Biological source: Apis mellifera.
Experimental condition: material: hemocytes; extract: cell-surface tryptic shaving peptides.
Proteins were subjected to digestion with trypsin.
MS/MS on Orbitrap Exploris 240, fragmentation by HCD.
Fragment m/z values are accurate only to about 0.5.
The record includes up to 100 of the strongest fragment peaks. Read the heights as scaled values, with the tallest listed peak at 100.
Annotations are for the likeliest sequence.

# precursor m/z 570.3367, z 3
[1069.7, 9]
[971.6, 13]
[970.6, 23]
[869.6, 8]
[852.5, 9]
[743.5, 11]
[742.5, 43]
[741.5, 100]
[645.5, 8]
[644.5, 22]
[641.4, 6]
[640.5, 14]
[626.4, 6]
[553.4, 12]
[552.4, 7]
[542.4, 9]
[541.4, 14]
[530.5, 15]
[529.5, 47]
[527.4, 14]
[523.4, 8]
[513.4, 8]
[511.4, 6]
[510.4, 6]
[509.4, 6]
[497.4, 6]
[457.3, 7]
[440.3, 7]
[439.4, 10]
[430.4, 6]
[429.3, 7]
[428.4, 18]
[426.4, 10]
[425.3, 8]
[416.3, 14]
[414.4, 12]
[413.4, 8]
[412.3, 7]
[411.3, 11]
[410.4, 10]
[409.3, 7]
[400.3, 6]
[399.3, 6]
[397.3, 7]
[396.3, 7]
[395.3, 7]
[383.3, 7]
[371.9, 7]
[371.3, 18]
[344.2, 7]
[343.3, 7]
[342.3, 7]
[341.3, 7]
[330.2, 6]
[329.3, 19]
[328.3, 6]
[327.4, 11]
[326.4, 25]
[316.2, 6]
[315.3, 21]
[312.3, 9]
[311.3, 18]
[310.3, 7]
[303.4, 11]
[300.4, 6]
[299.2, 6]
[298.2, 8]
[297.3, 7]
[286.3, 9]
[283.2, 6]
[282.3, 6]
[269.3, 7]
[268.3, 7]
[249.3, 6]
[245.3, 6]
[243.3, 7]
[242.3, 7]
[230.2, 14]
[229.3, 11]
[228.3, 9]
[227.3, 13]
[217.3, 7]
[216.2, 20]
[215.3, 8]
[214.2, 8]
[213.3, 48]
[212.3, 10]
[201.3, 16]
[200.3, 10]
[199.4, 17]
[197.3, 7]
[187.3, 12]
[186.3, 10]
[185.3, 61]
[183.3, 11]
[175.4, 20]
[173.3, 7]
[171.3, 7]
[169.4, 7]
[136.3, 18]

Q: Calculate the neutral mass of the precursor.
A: 1707.988 Da, obtained as 3 × (m/z − 1.00728).

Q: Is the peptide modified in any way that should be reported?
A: No modification to report.

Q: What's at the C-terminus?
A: Arginine (R).

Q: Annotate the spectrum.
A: 175.4 y1, 303.4 y2, 416.3 y3, 529.5 y4, 644.5 y5, 741.5 y6, 869.6 y7, 970.6 y8, 1069.7 y9, 213.3 b2, 326.4 b3, 413.4 b4, 541.4 b5, 640.5 b6, 286.3 y2-NH3, 399.3 y3-NH3, 626.4 y5-H2O, 852.5 y7-NH3, 523.4 b5-H2O, 185.3 a2, 530.5 y4 isotope, 641.4 b6 isotope, 645.5 y5 isotope, 742.5 y6 isotope, 971.6 y8 isotope

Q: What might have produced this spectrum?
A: VIISQVVTQPDLIQR
Confidence: confident
Lower-ranked matches: none

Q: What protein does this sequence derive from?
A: Protein transport protein Sec31A (LOC409968, A0A7M7GQS4), residues 413 to 427.

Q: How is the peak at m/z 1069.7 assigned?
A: The ion y9 accounts for m/z 1069.7: the last 9 residues (VTQPDLIQR), charge 1+.

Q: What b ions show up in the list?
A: b2, b3, b4, b5 and b6.